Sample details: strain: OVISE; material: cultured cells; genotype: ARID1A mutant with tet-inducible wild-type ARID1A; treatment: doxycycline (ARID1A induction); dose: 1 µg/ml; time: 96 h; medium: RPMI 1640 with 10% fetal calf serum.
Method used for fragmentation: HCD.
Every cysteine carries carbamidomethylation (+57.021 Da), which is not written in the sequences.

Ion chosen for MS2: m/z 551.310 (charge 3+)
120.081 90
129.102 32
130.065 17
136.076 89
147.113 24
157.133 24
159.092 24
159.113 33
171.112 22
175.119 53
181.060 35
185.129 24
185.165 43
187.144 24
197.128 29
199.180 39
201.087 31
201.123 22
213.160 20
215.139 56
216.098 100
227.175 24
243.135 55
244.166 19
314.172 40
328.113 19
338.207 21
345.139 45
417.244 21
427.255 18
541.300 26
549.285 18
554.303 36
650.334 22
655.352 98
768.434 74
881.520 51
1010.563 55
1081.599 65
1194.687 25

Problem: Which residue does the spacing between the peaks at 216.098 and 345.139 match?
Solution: The peaks are 129.041 apart, matching glutamate (E) with residue mass 129.043.

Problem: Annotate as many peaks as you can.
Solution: 157.133: int. LA-28, 175.119: y1, 185.129: int. LA, 187.144: int. LT-28, 197.128: int. LT-18, 199.180: int. LL-28, 201.087: int. AE, 215.139: int. LT, 216.098: b2, 227.175: int. LL, 243.135: int. EL, 314.172: int. LAE, 328.113: b3-17, 345.139: b3, 417.244: y3, 427.255: int. ELLA, 541.300: y9(2+), 554.303: y4, 655.352: y5, 768.434: y6, 881.520: y7, 1010.563: y8, 1081.599: y9, 1194.687: y10

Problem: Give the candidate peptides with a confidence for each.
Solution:
* SQELLAELLTHLER (prob. 0.99)

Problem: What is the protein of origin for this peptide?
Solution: FAST kinase domain-containing protein 4 (TBRG4, Q969Z0), residues 200 to 213.

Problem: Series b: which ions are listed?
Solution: b2 and b3.

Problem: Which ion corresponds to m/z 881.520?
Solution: m/z 881.520 is identified as y7, representing the last 7 residues (LLTHLER), charge 1+.

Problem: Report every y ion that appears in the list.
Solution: y1, y3, y4, y5, y6, y7, y8, y9 and y10.